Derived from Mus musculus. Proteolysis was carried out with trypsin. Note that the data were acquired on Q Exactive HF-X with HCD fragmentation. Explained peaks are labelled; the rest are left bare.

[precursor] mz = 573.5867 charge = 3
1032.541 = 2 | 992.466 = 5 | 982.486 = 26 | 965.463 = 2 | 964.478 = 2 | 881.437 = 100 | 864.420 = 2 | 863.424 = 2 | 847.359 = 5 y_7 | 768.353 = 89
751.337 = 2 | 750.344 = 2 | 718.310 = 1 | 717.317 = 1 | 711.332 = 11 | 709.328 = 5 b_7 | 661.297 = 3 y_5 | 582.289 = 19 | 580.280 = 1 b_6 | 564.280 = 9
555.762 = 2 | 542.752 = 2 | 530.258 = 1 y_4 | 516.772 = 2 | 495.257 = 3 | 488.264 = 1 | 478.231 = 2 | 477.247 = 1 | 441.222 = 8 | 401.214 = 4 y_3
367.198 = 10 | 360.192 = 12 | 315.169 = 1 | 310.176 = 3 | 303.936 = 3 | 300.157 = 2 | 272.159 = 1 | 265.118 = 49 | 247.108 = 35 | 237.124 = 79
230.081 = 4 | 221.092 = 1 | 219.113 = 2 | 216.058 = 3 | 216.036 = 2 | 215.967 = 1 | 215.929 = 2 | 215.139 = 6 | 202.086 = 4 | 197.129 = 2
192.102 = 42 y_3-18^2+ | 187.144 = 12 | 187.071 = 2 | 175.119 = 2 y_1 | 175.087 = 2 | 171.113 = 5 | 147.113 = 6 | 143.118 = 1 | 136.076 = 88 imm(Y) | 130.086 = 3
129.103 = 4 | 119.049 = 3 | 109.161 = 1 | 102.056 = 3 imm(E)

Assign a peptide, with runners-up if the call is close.
  HAIGSNEYGEMEPER (99%)
Probable second peptide in the scan: YTLGESQGYK [z=2] - 147.113 is y_1, 265.118 is b_2, 310.176 is y_2, 367.198 is y_3, 495.257 is y_4, 582.289 is y_5, 711.332 is y_6, 768.353 is y_7, 881.437 is y_8, 982.486 is y_9